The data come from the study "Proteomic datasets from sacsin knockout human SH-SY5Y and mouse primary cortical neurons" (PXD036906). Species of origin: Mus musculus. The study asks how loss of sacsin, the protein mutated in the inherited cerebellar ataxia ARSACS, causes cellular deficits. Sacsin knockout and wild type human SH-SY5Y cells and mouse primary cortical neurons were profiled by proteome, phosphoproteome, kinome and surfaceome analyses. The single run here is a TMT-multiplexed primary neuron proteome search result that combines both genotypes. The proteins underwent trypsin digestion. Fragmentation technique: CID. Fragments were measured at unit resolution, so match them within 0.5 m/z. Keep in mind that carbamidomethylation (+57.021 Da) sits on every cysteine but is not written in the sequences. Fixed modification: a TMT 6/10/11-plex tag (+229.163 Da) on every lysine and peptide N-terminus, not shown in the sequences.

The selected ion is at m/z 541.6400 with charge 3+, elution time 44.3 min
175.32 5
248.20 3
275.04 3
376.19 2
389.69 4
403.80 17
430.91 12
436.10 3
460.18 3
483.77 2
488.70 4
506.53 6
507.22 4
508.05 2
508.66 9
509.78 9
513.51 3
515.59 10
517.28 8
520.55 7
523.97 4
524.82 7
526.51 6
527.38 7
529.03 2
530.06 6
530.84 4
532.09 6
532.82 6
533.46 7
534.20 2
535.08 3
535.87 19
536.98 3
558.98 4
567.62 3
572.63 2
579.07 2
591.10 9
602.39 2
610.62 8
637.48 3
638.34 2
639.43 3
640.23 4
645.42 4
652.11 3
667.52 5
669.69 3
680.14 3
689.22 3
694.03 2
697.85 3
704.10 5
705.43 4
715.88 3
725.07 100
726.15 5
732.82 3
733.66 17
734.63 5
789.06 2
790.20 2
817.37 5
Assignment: YRQEILTSLDR
Assignment confidence: 99%
Alternative assignments: none in contention
Modified residues: only the fixed ones; Formula: C68[13C]4H120N19[15N]O22; Calculated monoisotopic mass: 1621.8991 Da; Mass error: -0.5 ppm; Explained intensity: 38%; Bond coverage: 3 of 10; Protein match: Plexin-A3 (Plxna3, P70208); Protein positions: 1838-1848; Species: Mus musculus; Measured neutral mass: 1621.898 Da; Residues whose order the peaks leave open: Y1-E4, T7-D10
Fragment ions: 403.80 b4++; 517.28 b6++; 535.87 prec-H2O+++; 591.10 y5; 725.07 b10++; 817.37 y7